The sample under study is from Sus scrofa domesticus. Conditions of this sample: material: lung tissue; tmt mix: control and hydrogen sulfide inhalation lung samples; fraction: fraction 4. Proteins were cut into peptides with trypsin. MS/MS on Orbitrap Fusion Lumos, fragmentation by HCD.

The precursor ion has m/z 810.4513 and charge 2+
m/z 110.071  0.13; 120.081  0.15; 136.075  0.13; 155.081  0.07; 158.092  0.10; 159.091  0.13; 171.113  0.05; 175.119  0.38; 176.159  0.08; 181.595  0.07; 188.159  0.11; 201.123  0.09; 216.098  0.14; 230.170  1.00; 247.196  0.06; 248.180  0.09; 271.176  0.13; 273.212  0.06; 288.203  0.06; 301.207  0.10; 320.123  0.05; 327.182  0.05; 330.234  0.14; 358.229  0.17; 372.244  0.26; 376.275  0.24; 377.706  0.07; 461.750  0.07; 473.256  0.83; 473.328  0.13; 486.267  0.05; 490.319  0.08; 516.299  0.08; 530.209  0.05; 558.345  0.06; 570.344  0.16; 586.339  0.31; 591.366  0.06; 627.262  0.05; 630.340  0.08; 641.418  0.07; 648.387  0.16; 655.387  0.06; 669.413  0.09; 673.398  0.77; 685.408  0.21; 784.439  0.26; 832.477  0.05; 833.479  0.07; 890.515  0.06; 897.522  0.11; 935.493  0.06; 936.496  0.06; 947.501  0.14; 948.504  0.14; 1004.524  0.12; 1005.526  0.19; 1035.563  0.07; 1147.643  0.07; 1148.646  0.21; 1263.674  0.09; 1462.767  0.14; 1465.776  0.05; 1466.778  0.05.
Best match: [TMT6plex]-QDIVFDGISQIR - 0.99
PTMs: a TMT 6/10/11-plex tag on the N-terminus
Calculated monoisotopic mass: 1618.8882 Da
Explained intensity: 57%
Assigned peaks:
175.119 → y1
288.203 → y2
673.398 → y6
935.493 → y8
1147.643 → y10
358.229 → b1
473.256 → b2
586.339 → b3
685.408 → b4
832.477 → b5
947.501 → b6
1004.524 → b7
158.092 → y1-NH3
271.176 → y2-NH3
486.267 → y4-NH3
655.387 → y6-H2O
330.234 → a1
558.345 → a3
171.113 → int GI
201.123 → int IS
216.098 → int SQ
320.123 → int FDG
120.081 → imm. F
230.170 → whole tag
936.496 → y8 M+1
948.504 → b6 M+1